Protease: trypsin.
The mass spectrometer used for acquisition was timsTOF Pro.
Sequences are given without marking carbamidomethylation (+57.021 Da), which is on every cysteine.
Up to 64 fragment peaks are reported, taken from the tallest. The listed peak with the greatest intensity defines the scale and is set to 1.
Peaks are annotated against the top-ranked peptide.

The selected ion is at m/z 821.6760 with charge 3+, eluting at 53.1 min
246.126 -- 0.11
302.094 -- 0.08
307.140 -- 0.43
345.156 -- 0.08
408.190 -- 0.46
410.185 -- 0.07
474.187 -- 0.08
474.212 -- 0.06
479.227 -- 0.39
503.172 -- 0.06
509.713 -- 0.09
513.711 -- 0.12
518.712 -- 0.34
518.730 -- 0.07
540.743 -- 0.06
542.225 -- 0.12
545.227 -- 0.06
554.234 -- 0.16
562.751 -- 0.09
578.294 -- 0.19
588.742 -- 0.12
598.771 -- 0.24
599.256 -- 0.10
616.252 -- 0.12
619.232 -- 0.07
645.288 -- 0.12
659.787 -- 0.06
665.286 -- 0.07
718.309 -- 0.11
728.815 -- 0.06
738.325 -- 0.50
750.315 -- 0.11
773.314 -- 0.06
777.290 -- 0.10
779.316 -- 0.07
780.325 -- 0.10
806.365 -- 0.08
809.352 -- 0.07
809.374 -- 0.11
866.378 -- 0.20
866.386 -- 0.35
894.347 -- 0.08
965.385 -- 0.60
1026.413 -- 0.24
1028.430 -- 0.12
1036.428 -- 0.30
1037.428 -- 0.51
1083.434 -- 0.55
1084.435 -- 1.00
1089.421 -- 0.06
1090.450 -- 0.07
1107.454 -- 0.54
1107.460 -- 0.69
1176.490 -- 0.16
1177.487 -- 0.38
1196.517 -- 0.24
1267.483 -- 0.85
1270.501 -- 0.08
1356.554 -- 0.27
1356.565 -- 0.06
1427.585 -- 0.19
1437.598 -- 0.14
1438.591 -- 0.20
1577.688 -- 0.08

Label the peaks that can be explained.
307.140 y2; 408.190 y3; 479.227 y4; 578.294 y5; 738.325 y6; 809.374 y7; 866.386 y8; 1026.413 y9; 513.711 y9 2+; 1083.434 y10; 542.225 y10 2+; 1196.517 y11; 598.771 y11 2+; 1356.554 y12; 1427.585 y13; 302.094 b3; 545.227 b5; 779.316 b7; 894.347 b8; 965.385 b9; 1036.428 b10; 518.712 b10 2+; 1107.460 b11; 554.234 b11 2+; 1267.483 b12; 1437.598 b14; 1028.430 b20 2+; 474.187 b9-H2O 2+; 509.713 b10-H2O 2+; 1090.450 b11-NH3; 345.156 internal ACI; 1438.591 b14 isotope

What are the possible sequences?
DDADKSFDAAACIGCGACVATCK (prob. 99%)

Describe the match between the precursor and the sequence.
The calculated m/z equals 821.6730; accordingly, the error equals +3.7 ppm.

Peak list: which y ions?
y2, y3, y4, y5, y6, y7, y8, y9, y10, y11, y12 and y13.